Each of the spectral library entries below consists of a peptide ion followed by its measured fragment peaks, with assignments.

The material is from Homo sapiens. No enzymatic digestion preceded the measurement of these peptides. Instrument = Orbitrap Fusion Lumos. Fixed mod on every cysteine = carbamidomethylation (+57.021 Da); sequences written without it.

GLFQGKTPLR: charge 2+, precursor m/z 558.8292
104.070,14
120.081,70 (immonium F)
122.081,22
129.102,45
143.118,31 (a(2)+)
165.101,11
171.113,25 (b(2)+)
175.119,20 (y(1)+)
244.129,19
271.142,11
276.134,35 (internal FQ)
318.180,25 (b(3)+)
335.206,15
385.255,34 (y(3)+)
486.302,59 (y(4)+)
541.810,11
549.824,14 (prec-H2O++)
550.319,28 (prec-NH3++)
614.399,26 (y(5)+)
671.419,216 (y(6)+)
732.403,21 (b(7)+)
781.467,32 (y(7)-H2O+)
782.446,17 (y(7)-NH3+)
799.478,169 (y(7)+)
911.510,42
946.545,294 (y(8)+)
1059.631,28 (y(9)+)
1116.649,999 (prec+)
Certainty: 0.99

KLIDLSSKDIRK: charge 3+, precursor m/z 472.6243
129.102,594 (y(1)-H2O+)
143.118,46
157.133,85
171.113,66
173.128,64 (internal LS-CO)
185.128,78
197.165,49
199.180,58
201.123,44 (internal LS)
288.202,45
342.202,38 (internal LID)
351.206,54
380.251,52
416.297,138 (y(3)+)
417.244,57 (y(7)++)
424.249,57
451.301,75
470.297,42 (b(4)+)
523.794,38
531.326,86 (y(4)+)
605.359,58
617.415,55
659.419,50 (y(5)+)
688.457,73
701.407,41
702.412,350
744.471,146
746.452,81 (y(6)+)
758.487,41
759.490,253
833.483,140 (y(7)+)
946.563,307 (y(8)+)
1061.592,226 (y(9)+)
1156.665,53 (y(10)-H2O+)
1174.675,654 (y(10)+)
1269.749,104 (b(11)+)
1287.760,999 (y(11)+)
1380.813,93
1398.828,824
1415.852,911 (prec+)
Certainty: 0.99

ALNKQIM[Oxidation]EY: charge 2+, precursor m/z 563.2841
122.081,83
129.102,194
136.076,218 (immonium Y)
157.133,752 (a(2)+)
165.054,64
182.081,217 (y(1)+)
185.128,297 (b(2)+)
247.107,85
277.085,111 (internal M[Oxidation]E)
293.112,559 (y(2)-H2O+)
311.124,87 (y(2)+)
320.710,59
408.225,76 (b(7)++)
427.265,67 (b(4)+)
440.747,74
458.158,237 (y(3)+)
484.288,91 (internal LNKQ)
531.734,108
555.324,115 (b(5)+)
567.324,67
631.321,175
651.385,56 (b(6)-NH3+)
668.408,315 (b(6)+)
751.445,163 (b(7)-CH4SO+)
760.365,275
798.419,57 (b(7)-NH3+)
815.443,316 (b(7)+)
827.396,190 (y(6)+)
877.441,219 (y(7)-CH4SO+)
880.486,62 (b(8)-CH4SO+)
898.386,84
923.429,77 (y(7)-H2O+)
924.418,89 (y(7)-NH3+)
941.437,999 (y(7)+)
944.484,224 (b(8)+)
1043.550,103
1061.561,492
1106.550,99
1124.606,231
1124.695,99
Certainty: 0.99

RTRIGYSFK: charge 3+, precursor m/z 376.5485
112.112,109
120.081,296 (immonium F)
129.102,263 (y(1)-H2O+)
129.139,114
130.086,173 (y(1)-NH3+)
136.076,82 (immonium Y)
139.021,97
147.113,97 (y(1)+)
155.016,34
167.016,93
207.113,33
292.686,37 (b(5)++)
312.173,290
374.215,95 (b(6)++)
386.258,31 (a(3)+)
394.730,29
395.222,30
397.231,44 (b(3)-NH3+)
495.208,163
499.779,71
567.336,96 (b(5)-NH3+)
569.292,79
607.169,45
624.197,439
678.242,396
719.430,170
730.399,57 (b(6)-NH3+)
751.493,74
752.329,64
804.444,44
806.461,605 (a(7)+)
816.448,144 (b(7)-H2O+)
834.455,479 (b(7)+)
852.466,44 (y(7)-H2O+)
923.521,68
936.501,103
953.529,999 (a(8)+)
981.523,207 (b(8)+)
999.536,201
1127.627,401 (prec+)
Certainty: 0.99

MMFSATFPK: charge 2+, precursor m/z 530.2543
104.053,165 (immonium M)
120.081,141 (immonium F)
122.081,71
129.102,104 (y(1)-H2O+)
132.102,103
136.075,50
142.068,41
149.043,44
149.063,47
173.128,48
178.151,64
187.089,289
187.143,66
190.071,51
226.154,66 (y(2)-H2O+)
235.093,348 (a(2)+)
244.165,196 (y(2)+)
263.088,152 (b(2)+)
376.211,70
389.180,55
427.112,97
430.118,63
448.131,51
476.126,75
494.134,47
495.150,46
512.285,90
560.813,44
563.317,61 (y(5)+)
631.360,48
650.350,240 (y(6)+)
702.847,70
706.135,63
718.393,55
797.345,49
797.419,999 (y(7)+)
844.463,65
869.165,45
912.520,72
928.455,335 (y(8)+)
Certainty: 0.99